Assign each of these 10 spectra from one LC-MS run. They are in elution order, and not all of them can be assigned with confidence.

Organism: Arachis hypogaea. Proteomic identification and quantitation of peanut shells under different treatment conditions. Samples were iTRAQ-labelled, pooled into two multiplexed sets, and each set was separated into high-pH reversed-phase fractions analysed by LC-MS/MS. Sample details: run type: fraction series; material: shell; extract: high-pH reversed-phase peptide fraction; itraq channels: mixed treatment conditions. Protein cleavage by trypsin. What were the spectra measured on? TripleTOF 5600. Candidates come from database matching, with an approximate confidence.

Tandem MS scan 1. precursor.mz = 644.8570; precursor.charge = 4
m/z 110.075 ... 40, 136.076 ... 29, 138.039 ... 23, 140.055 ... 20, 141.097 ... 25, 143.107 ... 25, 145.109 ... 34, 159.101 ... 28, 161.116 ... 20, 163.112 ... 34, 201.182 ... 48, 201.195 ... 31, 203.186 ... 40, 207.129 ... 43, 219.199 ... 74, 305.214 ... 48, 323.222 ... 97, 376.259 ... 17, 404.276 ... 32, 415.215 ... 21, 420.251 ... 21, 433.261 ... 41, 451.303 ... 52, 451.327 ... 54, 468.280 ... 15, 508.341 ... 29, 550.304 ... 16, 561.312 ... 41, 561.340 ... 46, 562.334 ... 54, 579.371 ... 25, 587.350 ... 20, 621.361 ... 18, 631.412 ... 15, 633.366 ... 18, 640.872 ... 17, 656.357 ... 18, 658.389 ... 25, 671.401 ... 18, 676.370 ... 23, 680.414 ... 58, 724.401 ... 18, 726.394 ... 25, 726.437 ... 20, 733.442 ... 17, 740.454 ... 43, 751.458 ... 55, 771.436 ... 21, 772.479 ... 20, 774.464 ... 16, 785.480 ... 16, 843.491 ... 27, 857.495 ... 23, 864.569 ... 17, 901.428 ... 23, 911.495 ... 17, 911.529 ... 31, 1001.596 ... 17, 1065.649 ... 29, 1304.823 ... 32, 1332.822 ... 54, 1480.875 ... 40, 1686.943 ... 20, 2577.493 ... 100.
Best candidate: unidentified

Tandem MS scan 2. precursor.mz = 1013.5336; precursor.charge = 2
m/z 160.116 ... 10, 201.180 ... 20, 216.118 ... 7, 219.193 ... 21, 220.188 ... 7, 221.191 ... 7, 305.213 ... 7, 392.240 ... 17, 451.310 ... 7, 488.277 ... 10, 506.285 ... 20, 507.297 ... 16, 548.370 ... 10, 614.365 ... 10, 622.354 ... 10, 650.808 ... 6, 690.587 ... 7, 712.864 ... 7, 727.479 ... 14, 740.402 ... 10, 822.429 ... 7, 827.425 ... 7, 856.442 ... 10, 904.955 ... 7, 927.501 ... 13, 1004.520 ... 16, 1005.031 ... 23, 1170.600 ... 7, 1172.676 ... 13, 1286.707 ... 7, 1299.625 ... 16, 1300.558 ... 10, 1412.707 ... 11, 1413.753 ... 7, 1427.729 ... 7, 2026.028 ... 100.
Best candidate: (+304.21)-SNPHDIMAEIYK(+304.21)
ID confidence: confident, 99%
Bond coverage: 7 of 11 | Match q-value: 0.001
Labelled peaks:
* 451.310 = y1
* 727.479 = y3
* 1286.707 = y8
* 392.240 = b1
* 506.285 = b2
* 740.402 = b4
* 1170.600 = b8
* 1299.625 = b9
* 1412.707 = b10
* 488.277 = b2-H2O
* 1005.031 = precursor-NH3 2+
* 305.213 = whole tag

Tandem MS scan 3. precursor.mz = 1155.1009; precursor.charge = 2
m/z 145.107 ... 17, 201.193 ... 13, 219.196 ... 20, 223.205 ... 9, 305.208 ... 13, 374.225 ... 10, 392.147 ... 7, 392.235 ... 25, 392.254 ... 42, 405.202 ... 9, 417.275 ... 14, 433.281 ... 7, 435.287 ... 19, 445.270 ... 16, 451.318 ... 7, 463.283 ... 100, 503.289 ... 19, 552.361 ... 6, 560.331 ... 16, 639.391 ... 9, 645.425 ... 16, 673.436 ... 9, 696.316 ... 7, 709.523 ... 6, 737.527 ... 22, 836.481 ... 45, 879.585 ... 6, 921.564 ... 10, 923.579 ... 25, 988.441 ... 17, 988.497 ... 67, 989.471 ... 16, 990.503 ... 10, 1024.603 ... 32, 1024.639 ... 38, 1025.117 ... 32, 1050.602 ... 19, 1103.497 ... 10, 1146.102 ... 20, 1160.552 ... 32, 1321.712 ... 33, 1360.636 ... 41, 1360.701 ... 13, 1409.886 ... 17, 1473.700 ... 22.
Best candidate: (+304.21)-SAPIYITVGDGGNQEGLASR
ID confidence: probable, 90%
Bond coverage: 10 of 19 | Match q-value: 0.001
Labelled peaks:
* 503.289 = y5
* 988.497 = y10
* 1103.497 = y11
* 1160.552 = y12
* 1360.636 = y14
* 1473.700 = y15
* 392.235 = b1
* 463.283 = b2
* 560.331 = b3
* 836.481 = b5
* 1050.602 = b7
* 1321.712 = b10
* 445.270 = b2-H2O
* 435.287 = a2
* 1146.102 = precursor-H2O 2+
* 305.208 = whole tag

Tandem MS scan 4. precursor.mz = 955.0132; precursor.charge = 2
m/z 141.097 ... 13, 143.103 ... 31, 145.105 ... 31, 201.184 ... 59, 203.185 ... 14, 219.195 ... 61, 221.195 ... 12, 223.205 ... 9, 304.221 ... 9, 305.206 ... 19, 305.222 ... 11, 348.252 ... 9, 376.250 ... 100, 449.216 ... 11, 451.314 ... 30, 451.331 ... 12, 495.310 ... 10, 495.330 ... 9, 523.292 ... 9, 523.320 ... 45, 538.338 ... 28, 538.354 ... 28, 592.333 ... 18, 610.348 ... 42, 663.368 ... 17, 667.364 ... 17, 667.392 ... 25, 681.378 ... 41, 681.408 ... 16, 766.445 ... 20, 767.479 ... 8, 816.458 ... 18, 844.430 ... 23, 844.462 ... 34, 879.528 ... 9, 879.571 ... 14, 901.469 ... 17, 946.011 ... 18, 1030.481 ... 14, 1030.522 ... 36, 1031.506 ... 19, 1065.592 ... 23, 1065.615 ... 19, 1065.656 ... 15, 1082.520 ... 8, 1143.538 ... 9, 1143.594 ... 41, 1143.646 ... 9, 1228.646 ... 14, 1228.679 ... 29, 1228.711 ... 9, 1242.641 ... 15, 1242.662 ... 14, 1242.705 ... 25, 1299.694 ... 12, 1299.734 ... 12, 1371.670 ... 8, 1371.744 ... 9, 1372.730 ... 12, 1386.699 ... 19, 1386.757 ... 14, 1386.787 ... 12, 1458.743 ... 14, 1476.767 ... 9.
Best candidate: (+304.21)-AFSAYGEIVESK(+304.21)
ID confidence: confident, 99%
Bond coverage: 11 of 11 | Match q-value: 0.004
Labelled peaks:
* 451.314 = y1
* 538.354 = y2
* 667.392 = y3
* 1065.615 = y7
* 1228.679 = y8
* 1299.694 = y9
* 1386.757 = y10
* 376.250 = b1
* 523.320 = b2
* 610.348 = b3
* 681.378 = b4
* 844.462 = b5
* 901.469 = b6
* 1030.522 = b7
* 1143.594 = b8
* 1242.662 = b9
* 1458.743 = b11
* 592.333 = b3-H2O
* 663.368 = b4-H2O
* 348.252 = a1
* 495.330 = a2
* 816.458 = a5
* 946.011 = precursor-H2O 2+

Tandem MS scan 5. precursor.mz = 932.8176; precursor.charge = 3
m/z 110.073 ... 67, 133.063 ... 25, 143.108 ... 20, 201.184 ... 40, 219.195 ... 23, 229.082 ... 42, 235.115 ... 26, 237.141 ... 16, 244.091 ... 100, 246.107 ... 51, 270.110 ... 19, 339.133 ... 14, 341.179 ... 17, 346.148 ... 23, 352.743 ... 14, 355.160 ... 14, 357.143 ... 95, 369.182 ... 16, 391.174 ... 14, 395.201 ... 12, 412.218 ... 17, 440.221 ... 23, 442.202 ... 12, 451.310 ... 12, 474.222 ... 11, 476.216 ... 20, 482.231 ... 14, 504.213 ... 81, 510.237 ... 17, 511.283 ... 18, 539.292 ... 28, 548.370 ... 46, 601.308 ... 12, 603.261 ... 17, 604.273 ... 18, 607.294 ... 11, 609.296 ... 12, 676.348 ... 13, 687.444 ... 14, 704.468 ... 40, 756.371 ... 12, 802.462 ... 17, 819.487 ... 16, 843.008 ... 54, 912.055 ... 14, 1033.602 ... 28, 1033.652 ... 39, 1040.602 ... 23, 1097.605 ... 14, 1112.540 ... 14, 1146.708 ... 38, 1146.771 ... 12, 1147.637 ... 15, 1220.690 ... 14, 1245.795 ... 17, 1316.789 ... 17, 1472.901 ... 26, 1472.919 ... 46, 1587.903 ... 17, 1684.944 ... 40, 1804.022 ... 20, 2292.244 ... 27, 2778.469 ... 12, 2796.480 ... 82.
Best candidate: unassigned

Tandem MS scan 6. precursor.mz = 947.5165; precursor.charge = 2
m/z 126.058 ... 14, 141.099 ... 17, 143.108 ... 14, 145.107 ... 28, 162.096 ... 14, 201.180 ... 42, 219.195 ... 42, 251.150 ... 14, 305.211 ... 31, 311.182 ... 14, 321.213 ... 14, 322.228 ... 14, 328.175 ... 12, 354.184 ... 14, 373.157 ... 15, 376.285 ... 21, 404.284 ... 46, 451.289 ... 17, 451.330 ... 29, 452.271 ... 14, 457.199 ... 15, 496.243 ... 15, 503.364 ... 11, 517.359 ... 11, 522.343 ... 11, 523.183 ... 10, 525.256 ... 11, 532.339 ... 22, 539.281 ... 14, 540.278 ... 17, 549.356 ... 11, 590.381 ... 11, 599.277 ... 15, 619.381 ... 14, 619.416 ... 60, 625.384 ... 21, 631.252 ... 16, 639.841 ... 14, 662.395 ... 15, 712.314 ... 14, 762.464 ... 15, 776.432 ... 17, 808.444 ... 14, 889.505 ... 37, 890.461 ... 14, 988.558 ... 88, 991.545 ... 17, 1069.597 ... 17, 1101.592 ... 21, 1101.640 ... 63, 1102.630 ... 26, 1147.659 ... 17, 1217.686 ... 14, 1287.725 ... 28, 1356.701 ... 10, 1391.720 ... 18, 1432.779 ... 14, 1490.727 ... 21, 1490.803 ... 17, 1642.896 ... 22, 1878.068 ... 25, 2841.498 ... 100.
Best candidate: (+304.21)-VVSSMFNTVSSK(+304.21)
ID confidence: probable, 90%
Bond coverage: 6 of 11 | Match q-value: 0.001
Labelled peaks:
* 625.384 = y3
* 1391.720 = y10
* 1490.803 = y11
* 404.284 = b1
* 590.381 = b3
* 808.444 = b5
* 1356.701 = b10
* 1069.597 = y7-NH3
* 376.285 = a1
* 305.211 = whole tag

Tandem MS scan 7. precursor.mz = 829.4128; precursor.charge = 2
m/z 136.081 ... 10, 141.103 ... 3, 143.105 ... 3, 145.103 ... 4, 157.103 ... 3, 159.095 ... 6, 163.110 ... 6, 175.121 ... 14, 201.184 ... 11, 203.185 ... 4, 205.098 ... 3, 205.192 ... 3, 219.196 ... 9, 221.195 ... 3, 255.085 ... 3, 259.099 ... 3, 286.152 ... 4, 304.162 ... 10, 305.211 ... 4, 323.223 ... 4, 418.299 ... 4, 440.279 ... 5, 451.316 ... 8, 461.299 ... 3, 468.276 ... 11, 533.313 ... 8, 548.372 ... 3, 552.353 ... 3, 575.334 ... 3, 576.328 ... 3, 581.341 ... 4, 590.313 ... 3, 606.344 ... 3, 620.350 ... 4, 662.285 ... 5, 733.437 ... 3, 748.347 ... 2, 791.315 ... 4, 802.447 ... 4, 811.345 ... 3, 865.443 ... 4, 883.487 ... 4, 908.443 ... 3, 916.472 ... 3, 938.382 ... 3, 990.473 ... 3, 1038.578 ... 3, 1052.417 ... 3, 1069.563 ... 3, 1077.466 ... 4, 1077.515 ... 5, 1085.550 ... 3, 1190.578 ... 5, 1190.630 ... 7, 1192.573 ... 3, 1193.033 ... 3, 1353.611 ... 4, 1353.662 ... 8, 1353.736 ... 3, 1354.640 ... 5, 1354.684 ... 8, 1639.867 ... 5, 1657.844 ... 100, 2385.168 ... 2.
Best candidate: (+304.21)-YISNTWLWDR
ID confidence: probable, 90%
Bond coverage: 6 of 9 | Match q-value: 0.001
Labelled peaks:
* 175.121 = y1
* 990.473 = y7
* 1077.515 = y8
* 1190.578 = y9
* 468.276 = b1
* 883.487 = b5
* 1069.563 = b6
* 440.279 = a1
* 305.211 = whole tag

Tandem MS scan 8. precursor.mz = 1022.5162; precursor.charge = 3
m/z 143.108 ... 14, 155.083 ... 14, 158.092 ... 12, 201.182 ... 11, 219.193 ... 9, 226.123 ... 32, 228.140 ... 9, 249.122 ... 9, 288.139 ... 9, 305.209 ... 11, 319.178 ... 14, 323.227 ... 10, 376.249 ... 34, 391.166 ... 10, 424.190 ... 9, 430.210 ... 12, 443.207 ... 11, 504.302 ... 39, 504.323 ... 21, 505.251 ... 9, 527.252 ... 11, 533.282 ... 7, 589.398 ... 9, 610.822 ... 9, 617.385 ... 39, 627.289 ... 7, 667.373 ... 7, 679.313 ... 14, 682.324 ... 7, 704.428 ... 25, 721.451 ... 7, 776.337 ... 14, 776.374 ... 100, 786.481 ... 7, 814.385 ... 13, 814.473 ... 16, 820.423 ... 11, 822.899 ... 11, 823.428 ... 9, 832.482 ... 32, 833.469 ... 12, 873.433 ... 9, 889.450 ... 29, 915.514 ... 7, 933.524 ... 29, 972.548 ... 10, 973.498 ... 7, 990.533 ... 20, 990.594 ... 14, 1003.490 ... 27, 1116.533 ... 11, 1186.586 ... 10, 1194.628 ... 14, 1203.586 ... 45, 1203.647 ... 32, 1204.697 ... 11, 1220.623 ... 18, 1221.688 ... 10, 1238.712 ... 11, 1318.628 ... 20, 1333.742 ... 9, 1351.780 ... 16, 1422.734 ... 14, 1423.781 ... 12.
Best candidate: (+304.21)-AQLSQTGFTLAPGATNSLNLPSSWSGR
ID confidence: confident, 99%
Bond coverage: 13 of 26 | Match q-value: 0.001 | Protein: Thaumatin-like protein (Ahy_A02g005535, A0A445E7E4)
Labelled peaks:
* 319.178 = y3
* 505.251 = y4
* 679.313 = y6
* 776.374 = y7
* 889.450 = y8
* 1003.490 = y9
* 376.249 = b1
* 504.302 = b2
* 617.385 = b3
* 704.428 = b4
* 832.482 = b5
* 933.524 = b6
* 990.533 = b7
* 158.092 = y1-NH3
* 1186.586 = y11-NH3
* 814.473 = b5-H2O
* 915.514 = b6-H2O
* 972.548 = b7-H2O
* 1333.742 = b10-H2O
* 589.398 = a3
* 155.083 = internal PG
* 249.122 = internal FT
* 305.209 = whole tag

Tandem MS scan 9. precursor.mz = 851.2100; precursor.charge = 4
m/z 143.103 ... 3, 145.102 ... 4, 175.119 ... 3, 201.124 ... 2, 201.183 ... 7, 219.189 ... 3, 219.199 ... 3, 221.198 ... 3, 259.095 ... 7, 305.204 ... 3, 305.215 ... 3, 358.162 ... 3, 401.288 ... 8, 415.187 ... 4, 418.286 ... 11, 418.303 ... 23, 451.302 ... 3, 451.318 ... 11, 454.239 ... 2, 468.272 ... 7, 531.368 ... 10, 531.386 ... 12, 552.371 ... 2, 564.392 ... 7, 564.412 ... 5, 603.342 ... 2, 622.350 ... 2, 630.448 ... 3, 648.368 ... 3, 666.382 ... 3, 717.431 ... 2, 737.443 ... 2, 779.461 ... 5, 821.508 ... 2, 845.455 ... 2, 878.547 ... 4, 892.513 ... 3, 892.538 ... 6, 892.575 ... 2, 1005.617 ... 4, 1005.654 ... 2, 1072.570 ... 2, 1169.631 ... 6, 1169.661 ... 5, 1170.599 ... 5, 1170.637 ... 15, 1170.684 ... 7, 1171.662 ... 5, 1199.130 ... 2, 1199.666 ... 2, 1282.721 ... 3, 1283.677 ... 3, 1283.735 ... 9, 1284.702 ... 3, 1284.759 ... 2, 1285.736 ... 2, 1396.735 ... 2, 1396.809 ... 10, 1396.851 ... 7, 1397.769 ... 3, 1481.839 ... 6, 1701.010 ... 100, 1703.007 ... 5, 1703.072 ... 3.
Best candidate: (+304.21)-YPTILLPNQSDDLSHLALDIGGSLIK(+304.21)
ID confidence: probable, 90%
Bond coverage: 8 of 25 | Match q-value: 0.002
Labelled peaks:
* 451.318 = y1
* 564.412 = y2
* 878.547 = y6
* 1199.130 = y20 2+
* 468.272 = b1
* 666.382 = b3
* 779.461 = b4
* 892.538 = b5
* 1005.617 = b6
* 648.368 = b3-H2O
* 1199.666 = b8-NH3

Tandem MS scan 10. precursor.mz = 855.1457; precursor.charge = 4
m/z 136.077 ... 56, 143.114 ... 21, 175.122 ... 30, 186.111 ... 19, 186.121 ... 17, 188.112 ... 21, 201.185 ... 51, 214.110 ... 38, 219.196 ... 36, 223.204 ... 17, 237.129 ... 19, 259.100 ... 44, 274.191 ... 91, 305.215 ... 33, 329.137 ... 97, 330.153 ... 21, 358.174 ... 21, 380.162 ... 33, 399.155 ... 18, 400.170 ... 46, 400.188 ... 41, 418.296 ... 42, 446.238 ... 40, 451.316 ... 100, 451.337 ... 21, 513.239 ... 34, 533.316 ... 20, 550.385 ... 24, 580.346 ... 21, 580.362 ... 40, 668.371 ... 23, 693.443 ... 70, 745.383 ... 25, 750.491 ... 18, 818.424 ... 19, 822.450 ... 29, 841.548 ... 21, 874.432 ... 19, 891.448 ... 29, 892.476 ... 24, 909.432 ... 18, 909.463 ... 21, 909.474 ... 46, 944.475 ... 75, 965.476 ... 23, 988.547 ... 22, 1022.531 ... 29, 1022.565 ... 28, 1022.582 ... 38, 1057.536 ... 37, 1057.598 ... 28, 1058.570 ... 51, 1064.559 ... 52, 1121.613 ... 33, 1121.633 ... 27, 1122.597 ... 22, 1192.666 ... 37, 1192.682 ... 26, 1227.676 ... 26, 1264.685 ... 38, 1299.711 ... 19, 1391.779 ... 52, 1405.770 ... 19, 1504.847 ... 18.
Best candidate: no confident match
A peptide near this m/z would explain some peaks: (+304.21)-STLTDSLVAAAGIIAQEVAGDVR, charge 3, m/z 854.45; its peaks: y4 446.238, y7 745.383, b5 822.450, y9 944.475, b7 1022.565, b8 1121.633, b9 1192.666, y12 1227.676, b13 1504.847